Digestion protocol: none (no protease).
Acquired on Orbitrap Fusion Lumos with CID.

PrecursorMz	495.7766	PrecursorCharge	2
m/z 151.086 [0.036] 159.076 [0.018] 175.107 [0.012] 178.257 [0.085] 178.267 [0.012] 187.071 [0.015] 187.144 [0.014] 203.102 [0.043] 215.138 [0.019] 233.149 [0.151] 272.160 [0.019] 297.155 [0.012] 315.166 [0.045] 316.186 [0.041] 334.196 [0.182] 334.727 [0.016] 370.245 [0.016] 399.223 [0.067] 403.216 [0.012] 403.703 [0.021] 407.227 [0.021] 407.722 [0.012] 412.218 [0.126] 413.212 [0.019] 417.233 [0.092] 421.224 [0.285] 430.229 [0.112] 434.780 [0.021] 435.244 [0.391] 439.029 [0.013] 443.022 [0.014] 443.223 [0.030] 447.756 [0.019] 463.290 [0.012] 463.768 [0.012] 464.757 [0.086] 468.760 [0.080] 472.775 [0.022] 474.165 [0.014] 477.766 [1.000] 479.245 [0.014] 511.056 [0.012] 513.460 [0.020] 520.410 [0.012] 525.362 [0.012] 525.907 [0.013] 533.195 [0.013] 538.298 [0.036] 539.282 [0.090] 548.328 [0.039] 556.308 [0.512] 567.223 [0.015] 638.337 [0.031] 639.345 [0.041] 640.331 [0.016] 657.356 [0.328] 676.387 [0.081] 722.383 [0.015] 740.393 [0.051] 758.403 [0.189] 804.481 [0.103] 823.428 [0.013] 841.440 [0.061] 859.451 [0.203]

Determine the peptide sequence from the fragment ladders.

The precursor m/z of 495.7766 at charge 2+ translates to a neutral mass of 989.539 Da.

y ions, from the C-terminus, starting at water plus a proton (19.018):
y2 233.149: +214.131 = a gap (could be L/I + T, in either order)
y3 334.196: +101.047 = T
y4 435.244: +101.048 = T
y5 548.328: +113.084 = L/I
y6 676.387: +128.059 = Q
y7 804.481: +128.094 = K
MH+ minus the last y ion: 186.06 = a gap (could be W, or A + D, or E + G, in either order)

Start at 1.007 (a proton) and follow the b series from the N-terminus:
b(n) 187.071: +186.064 = a gap (could be W, or A + D, or E + G, in either order)
b(n) 315.166: +128.095 = K
b(n) 443.223: +128.057 = Q
b(n) 556.308: +113.085 = L/I
b(n) 657.356: +101.048 = T
b(n) 758.403: +101.047 = T
b(n) 859.451: +101.048 = T
Beyond the last b ion, up to the whole peptide (MH+, less water): 113.08 = L/I

So far the sequence reads <186.064>KQLTTTL, with masses in place of the unread parts. Any L could be I.

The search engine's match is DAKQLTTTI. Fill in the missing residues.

The gap of 186.064 is DA, calculated 186.064.
Whole peptide: calculated 989.539 Da, measured 989.539.

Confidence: confident
Marked peaks: y2 (233.149); y3 (334.196); y4 (435.244); y5 (548.328); y6 (676.387); y7 (804.481); b2 (187.071); b3 (315.166); b4 (443.223); b5 (556.308); b6 (657.356); b7 (758.403); b8 (859.451); b8++ (430.229); y2-H2O (215.138); y3-H2O (316.186); y4-H2O (417.233); b3-H2O (297.155); b5-H2O (538.298); b5-NH3 (539.282); b6-H2O (639.345); b6-NH3 (640.331); b7-H2O (740.393); b8-H2O (841.440); b8-H2O++ (421.224); a2 (159.076); int. TT-CO (175.107); int. TT (203.102); int. KQL (370.245)